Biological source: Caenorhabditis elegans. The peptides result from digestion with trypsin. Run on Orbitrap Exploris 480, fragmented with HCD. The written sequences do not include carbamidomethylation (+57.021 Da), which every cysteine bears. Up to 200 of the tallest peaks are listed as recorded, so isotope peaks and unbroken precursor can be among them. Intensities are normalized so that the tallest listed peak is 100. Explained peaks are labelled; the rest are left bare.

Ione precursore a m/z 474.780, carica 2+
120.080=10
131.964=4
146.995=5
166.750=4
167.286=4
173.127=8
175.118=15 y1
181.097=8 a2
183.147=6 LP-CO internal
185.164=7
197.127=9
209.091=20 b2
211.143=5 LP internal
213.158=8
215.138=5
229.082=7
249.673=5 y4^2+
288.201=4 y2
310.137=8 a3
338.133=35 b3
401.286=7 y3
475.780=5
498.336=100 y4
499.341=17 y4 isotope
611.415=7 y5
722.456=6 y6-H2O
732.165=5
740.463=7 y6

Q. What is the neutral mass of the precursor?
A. 947.545 Da [(m/z − 1.00728) × 2].

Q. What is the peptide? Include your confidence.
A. [Gln->pyro-Glu]-QPELPLIR, 99%

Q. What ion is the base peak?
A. m/z 498.336 corresponds to y4, i.e. the last 4 residues (PLIR), charge 1+.

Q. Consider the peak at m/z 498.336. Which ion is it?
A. At m/z 498.336 the ion is y4, which denotes the last 4 residues (PLIR), charge 1+.

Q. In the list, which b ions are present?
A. b2 and b3.

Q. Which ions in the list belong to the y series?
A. y1, y2, y3, y4, y5 and y6.